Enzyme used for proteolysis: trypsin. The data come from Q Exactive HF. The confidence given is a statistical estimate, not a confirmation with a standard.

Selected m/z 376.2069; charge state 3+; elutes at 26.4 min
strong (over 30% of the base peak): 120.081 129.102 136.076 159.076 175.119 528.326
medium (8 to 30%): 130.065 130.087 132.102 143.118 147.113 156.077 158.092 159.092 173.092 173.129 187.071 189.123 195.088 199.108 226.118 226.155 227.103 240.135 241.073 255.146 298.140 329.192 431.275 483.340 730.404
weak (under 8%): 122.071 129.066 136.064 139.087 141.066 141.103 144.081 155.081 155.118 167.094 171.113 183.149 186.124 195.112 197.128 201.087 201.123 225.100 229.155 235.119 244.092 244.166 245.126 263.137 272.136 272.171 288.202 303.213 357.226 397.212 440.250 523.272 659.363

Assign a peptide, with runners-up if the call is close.
1. PEAVAMPQKR | firm

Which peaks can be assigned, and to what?
y1-17 (158.092), y1 (175.119), a2 (199.108), b2 (227.103), b3 (298.140), y2 (303.213), b4 (397.212), y3 (431.275), y4 (528.326), y5 (659.363), y6 (730.404)

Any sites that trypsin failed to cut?
Yes, 1; the enzyme did not cut after K9.